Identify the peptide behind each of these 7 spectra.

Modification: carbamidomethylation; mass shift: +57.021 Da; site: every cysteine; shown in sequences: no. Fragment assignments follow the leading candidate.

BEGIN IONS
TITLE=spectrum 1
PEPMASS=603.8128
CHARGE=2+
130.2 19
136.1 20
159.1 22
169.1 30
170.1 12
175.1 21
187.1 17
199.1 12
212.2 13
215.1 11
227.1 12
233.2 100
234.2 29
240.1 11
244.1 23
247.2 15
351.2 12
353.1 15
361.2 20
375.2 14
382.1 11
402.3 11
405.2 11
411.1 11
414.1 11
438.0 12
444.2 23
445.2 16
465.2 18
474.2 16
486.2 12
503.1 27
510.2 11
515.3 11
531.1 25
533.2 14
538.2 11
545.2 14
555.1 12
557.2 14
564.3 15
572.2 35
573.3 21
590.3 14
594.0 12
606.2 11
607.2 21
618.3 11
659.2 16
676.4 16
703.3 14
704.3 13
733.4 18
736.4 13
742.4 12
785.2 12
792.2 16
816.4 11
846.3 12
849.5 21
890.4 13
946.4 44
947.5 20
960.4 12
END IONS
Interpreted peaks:
y(2)+ +PK: 244.1
y(4)+ +SL: 444.2
y(5)+ +Q: 572.2
y(7)+ +NY: 849.5
y(8)+ +P: 946.4
a(2)+: 233.2
Imm-Y: 136.1
y(8)+ isotope: 947.5
Best candidate: M[+15.9949]LPNYQSLPK
Assignment confidence: 98%
Theoretical neutral mass: 1205.6114 Da
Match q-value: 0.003
Taxon: Trichodesmium erythraeum

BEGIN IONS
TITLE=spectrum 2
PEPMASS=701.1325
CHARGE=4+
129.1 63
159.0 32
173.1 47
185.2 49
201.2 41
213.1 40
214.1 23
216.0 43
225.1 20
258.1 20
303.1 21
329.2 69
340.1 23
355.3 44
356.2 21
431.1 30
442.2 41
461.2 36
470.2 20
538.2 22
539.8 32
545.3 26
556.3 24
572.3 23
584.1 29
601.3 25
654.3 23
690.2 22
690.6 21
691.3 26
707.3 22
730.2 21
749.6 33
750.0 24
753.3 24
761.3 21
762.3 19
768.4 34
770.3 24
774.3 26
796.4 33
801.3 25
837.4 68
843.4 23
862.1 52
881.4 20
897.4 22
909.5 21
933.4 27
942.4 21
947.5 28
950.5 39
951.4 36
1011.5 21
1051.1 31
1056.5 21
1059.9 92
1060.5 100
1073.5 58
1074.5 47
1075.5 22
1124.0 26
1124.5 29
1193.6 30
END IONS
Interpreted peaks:
y(3)+ +WQK: 461.2
y(5)+ +TQ: 690.2
y(6)+ +F: 837.4
y(7)+ +L: 950.5
y(8)++ +K: 539.8
y(9)+ +D: 1193.6
y(15)++: 947.5
y(16)++ +E: 1011.5
y(17)++ +P: 1060.5
y(17)+++: 707.3
y(18)++ +K: 1124.5
y(18)+++: 750.0
b(2)+ +LS: 201.2
b(3)+ +Q: 329.2
b(4)+ +L: 442.2
b(8)+: 909.5
b(18)++: 1056.5
b(21)+++ +TQW: 843.4
y(1)-H2O+: 129.1
y(2)-NH3+: 258.1
y(4)-NH3+: 572.3
y(7)-NH3+: 933.4
a(2)+: 173.1
Imm-W: 159.0
Best candidate: LSQLIKPEITDQELDKLFTQWQK
Assignment confidence: 99%
Theoretical neutral mass: 2800.5011 Da
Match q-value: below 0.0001
Taxon: Trichodesmium erythraeum

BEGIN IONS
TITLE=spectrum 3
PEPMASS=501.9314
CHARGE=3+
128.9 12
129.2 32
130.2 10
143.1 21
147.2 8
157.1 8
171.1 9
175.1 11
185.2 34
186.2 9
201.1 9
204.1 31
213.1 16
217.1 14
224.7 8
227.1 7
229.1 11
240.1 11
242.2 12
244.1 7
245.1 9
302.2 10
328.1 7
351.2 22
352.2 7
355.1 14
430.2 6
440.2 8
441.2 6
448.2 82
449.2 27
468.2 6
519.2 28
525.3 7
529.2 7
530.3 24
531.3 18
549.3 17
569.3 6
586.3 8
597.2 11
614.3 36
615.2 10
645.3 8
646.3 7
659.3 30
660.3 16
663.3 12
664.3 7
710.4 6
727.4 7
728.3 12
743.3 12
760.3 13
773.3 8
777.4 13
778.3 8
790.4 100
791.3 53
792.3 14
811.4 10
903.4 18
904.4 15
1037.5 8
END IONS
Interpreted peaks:
y(1)+ +K: 147.2
y(2)+ +G: 204.1
y(3)+ +F: 351.2
y(4)+ +P: 448.2
y(4)++: 224.7
y(5)+ +T: 549.3
y(6)+ +N: 663.3
y(7)+ +N: 777.4
b(2)+ +IK: 242.2
b(5)+ +EQD: 614.3
b(6)+ +I: 727.4
b(9)++ +NNT: 529.2
y(1)-H2O+: 129.2
y(4)-H2O+: 430.2
y(6)-H2O+: 645.3
y(7)-NH3+: 760.3
b(5)-NH3+: 597.2
b(6)-NH3+: 710.4
b(6)-H2O++: 355.1
a(5)+: 586.3
y(3)+ isotope: 352.2
y(4)+ isotope: 449.2
b(5)+ isotope: 615.2
y(6)+ isotope: 664.3
y(7)+ isotope: 778.3
Best candidate: IKEQDINNTPFGK
Assignment confidence: 99%
Theoretical neutral mass: 1502.7729 Da
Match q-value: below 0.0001
Taxon: Trichodesmium erythraeum

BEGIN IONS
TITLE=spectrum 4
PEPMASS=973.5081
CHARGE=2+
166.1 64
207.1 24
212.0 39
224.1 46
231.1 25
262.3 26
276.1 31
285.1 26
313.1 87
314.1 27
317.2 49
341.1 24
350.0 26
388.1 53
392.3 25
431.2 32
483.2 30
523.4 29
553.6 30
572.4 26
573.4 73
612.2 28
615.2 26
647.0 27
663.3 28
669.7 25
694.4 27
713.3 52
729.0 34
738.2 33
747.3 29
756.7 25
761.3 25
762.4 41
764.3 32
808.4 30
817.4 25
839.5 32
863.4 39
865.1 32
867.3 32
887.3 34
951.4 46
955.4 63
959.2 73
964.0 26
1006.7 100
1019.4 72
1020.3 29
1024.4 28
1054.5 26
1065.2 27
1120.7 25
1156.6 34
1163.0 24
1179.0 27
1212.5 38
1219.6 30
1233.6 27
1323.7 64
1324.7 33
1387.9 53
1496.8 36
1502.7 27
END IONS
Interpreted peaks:
y(3)+ +LGK: 317.2
y(4)+ +A: 388.1
y(6)+ +AI: 572.4
y(9)+ +GM[+15.9949]S: 863.4
y(11)+ +GV: 1019.4
y(13)+ +TV: 1219.6
y(15)+ +PA: 1387.9
y(15)++: 694.4
y(5)-H2O+: 483.2
y(11)+ isotope: 1020.3
Best candidate: VM[+15.9949]PNTPATVGVGM[+15.9949]SAIALGK
Assignment confidence: 90%
Theoretical neutral mass: 1945.0013 Da
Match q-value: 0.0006
Taxon: Trichodesmium erythraeum

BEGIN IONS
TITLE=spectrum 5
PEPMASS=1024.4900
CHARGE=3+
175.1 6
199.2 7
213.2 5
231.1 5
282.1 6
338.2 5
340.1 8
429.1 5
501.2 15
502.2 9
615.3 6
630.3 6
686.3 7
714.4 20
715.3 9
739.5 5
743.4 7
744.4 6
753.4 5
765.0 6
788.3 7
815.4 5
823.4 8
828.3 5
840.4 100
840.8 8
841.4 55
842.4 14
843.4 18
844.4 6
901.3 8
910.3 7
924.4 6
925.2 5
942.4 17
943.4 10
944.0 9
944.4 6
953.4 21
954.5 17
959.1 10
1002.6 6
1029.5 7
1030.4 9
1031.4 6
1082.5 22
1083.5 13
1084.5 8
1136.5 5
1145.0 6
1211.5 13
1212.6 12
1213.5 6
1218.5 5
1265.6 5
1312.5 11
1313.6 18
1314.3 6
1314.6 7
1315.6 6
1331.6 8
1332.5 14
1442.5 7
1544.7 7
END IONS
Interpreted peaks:
y(1)+ +R: 175.1
y(2)+ +Y: 338.2
y(3)+ +Y: 501.2
y(4)+ +E: 630.3
y(5)+ +L: 743.4
y(6)+ +P: 840.4
y(7)+ +I: 953.4
y(8)+ +E: 1082.5
y(9)+ +E: 1211.5
y(10)+ +T: 1312.5
b(5)+: 615.3
b(6)+ +V: 714.4
b(7)+ +E: 843.4
b(8)+ +V: 942.4
b(9)+ +S: 1029.5
b(12)+ +TSN: 1331.6
y(6)-NH3+: 823.4
b(8)-H2O+: 924.4
b(12)-H2O+: 1313.6
a(6)+: 686.3
b(6)+ isotope: 715.3
b(7)+ isotope: 844.4
b(8)+ isotope: 943.4
y(8)+ isotope: 1083.5
y(9)+ isotope: 1212.6
Best candidate: KLEDEVEVSTSNPTTETEEIPLEYYR
Assignment confidence: 99%
Theoretical neutral mass: 3070.4506 Da
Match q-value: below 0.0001
Taxon: Trichodesmium erythraeum

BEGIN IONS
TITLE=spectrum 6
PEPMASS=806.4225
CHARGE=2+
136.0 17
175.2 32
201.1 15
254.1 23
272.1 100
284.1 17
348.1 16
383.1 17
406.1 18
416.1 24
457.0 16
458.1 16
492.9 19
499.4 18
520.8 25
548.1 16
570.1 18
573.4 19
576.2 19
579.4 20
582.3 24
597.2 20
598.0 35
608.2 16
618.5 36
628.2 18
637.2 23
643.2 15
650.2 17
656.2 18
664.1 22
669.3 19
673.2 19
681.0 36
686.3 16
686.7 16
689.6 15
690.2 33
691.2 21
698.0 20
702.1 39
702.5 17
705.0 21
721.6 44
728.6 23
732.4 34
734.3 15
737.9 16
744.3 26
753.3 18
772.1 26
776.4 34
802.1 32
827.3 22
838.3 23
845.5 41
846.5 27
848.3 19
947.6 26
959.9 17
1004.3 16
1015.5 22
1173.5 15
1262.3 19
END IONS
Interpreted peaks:
y(6)+: 732.4
y(7)+ +L: 845.5
y(9)+ +GI: 1015.5
y(11)+ +GT: 1173.5
b(6)+: 597.2
y(5)-NH3+: 628.2
Imm-Y: 136.0
y(7)+ isotope: 846.5
Best candidate: GYFAGTGILSQEQLK
Assignment confidence: 90%
Theoretical neutral mass: 1610.8304 Da
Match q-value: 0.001
Taxon: Trichodesmium erythraeum

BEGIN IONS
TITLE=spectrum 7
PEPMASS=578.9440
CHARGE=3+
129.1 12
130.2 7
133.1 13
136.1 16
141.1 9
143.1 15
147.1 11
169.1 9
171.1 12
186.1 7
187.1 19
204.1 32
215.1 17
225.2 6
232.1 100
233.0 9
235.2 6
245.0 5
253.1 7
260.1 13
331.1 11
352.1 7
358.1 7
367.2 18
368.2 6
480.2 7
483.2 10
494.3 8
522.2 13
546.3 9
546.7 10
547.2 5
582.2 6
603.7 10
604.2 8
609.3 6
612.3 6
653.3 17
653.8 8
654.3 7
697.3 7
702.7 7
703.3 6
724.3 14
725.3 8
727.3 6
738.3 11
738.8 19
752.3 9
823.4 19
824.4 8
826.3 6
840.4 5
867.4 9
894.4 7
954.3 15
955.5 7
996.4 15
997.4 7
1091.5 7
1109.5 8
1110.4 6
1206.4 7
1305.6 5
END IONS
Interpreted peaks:
y(1)+ +K: 147.1
y(2)+ +G: 204.1
y(3)+ +Y: 367.2
y(4)+ +L: 480.2
y(5)+ +E: 609.3
y(6)+ +D: 724.3
y(7)+ +V: 823.4
y(8)+ +M: 954.3
y(9)+ +H: 1091.5
y(9)++: 546.7
y(10)+ +D: 1206.4
y(10)++: 603.7
y(11)+ +V: 1305.6
y(11)++: 653.3
y(12)++ +V: 702.7
y(13)++ +A: 738.8
b(2)+ +CV: 260.1
b(3)+ +A: 331.1
y(1)-H2O+: 129.1
y(2)-H2O+: 186.1
y(2)-NH3+: 187.1
b(8)-H2O+: 894.4
a(1)+: 133.1
a(2)+: 232.1
Imm-Y: 136.1
y(3)+ isotope: 368.2
y(6)+ isotope: 725.3
y(7)+ isotope: 824.4
y(8)+ isotope: 955.5
Best candidate: CVAVVDHMVDELYGK
Assignment confidence: 99%
Theoretical neutral mass: 1733.8117 Da
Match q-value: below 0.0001
Taxon: Trichodesmium erythraeum

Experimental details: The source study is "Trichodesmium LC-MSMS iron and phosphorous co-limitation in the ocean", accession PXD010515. This one is from Trichodesmium erythraeum IMS101. Experimental condition: strain: IMS101. The protein sample was treated with trypsin for digestion. The instrument used was Orbitrap Fusion. Fragment m/z values are accurate only to about 0.5.